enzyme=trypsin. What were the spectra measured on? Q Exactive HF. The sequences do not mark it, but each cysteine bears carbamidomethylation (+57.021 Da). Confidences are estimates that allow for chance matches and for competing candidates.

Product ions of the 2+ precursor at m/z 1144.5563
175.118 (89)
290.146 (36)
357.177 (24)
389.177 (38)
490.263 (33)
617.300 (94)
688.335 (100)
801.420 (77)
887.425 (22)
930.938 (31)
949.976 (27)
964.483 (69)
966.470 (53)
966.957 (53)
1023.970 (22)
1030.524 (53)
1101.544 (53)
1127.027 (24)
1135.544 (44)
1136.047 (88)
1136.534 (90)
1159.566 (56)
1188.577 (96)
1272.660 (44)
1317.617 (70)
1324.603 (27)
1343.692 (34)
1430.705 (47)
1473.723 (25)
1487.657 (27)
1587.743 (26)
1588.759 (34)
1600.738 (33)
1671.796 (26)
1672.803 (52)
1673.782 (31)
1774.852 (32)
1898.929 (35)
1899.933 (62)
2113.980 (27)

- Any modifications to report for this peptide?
  No, none to report.

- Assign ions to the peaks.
  175.118 y(1), 290.146 y(2), 357.177 b(4), 617.300 y(6), 688.335 y(7), 801.420 y(8), 887.425 y(16)^2, 930.938 y(17)^2, 964.483 y(9), 966.470 y(18)^2, 1023.970 y(19)^2, 1101.544 y(10), 1135.544 p-H2O^2, 1136.047 p-NH3^2, 1188.577 y(11), 1317.617 y(12), 1324.603 b(13), 1430.705 y(13), 1487.657 b(14), 1600.738 b(15), 1671.796 b(16), 1672.803 y(15), 2113.980 b(21)

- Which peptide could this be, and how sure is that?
  1. AGIDASTNQLESHYLAGGNVDR | 0.90
Probably mixed in: MKEPTLDEAIEGQQQVTVDR/2 at m/z 1144.07, with 490.263 y(4), 1030.524 y(9), 1159.566 y(10), 1272.660 y(11), 1343.692 y(12)